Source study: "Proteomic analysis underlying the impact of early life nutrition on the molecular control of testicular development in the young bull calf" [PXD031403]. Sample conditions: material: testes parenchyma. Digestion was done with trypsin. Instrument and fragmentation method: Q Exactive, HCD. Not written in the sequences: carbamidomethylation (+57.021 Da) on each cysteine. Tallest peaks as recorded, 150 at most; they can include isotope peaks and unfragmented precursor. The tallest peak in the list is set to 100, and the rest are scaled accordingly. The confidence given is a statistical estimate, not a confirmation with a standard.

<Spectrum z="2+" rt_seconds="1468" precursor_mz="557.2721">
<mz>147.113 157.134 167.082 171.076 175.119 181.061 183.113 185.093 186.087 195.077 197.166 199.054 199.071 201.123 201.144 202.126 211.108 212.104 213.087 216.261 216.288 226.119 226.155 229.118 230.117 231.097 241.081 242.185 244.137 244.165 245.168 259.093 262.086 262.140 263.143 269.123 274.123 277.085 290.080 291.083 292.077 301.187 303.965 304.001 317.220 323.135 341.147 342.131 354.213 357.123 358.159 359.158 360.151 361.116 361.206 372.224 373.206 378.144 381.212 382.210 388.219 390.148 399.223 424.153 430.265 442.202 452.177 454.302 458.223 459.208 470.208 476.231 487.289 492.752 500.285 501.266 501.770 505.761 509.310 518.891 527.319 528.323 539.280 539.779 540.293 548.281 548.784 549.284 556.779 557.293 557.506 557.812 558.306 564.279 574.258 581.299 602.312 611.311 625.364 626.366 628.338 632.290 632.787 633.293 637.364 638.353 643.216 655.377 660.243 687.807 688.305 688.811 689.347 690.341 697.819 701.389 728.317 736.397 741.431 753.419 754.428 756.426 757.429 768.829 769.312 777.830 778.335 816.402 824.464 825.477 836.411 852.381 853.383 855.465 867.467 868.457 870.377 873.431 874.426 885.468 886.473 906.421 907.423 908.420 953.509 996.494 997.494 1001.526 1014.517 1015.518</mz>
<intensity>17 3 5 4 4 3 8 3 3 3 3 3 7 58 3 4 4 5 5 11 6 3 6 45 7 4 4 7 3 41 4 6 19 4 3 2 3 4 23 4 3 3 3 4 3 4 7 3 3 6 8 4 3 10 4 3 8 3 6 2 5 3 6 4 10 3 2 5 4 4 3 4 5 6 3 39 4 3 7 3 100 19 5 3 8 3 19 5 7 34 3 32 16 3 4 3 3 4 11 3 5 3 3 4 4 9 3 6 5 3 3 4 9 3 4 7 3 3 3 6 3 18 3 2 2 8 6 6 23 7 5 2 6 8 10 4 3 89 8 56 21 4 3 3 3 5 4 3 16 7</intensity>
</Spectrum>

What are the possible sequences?
CEAQGNPIPK (prob. 0.99)

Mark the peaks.
- 147.113: y1+
- 226.155: y2-H2O+
- 244.165: y2+
- 245.168: y2+ 13C
- 262.086: a2+
- 290.080: b2+
- 291.083: b2+ 13C
- 361.116: b3+
- 454.302: y4+
- 625.364: y6+
- 626.366: y6+ 13C
- 643.216: b6-NH3+
- 660.243: b6+
- 736.397: y7-NH3+
- 753.419: y7+
- 754.428: y7+ 13C
- 824.464: y8+
- 870.377: b8+
- 953.509: y9+
Looks chimeric with: LKGDVDVSGPK (2+), giving b2+ 242.185, y3+ 301.187, y4+ 388.219, y5+ 487.289, y6+ 602.312, y9+ 873.431, y10+ 1001.526